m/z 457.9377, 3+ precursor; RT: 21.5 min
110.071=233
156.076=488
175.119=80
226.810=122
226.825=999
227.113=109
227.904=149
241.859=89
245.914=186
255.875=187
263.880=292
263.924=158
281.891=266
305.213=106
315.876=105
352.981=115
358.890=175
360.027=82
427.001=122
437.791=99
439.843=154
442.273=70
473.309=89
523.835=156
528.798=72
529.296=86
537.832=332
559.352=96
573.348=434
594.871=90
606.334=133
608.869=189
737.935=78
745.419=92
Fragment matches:
| m/z | ion |
|---|---|
| 156.076 | y1 +H |
| 227.113 | y2 +A |
| 442.273 | b1 +[TMTpro]-H |
| 437.791 | b2^2 +K[TMTpro] |
| 473.309 | b3^2 +A |
| 537.832 | b4^2 +E |
| 573.348 | b5^2 +A |
| 608.869 | b6^2 +A |
| 110.071 | H immonium |
| 305.213 | cleaved tag |
ID: [TMTpro]-HK[TMTpro]AEAAH
Confidence: very strong, 99%
Molecular formula: C48[13C]14H100N14[15N]4O16
Theoretical neutral mass: 1370.7916 Da
Precursor mass error: -0.2 ppm
Share of listed intensity explained: 34%
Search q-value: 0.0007
Order not shown by the fragments: none

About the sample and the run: Cleavage enzyme: trypsin. Mass spectrometer used: Orbitrap Fusion Lumos.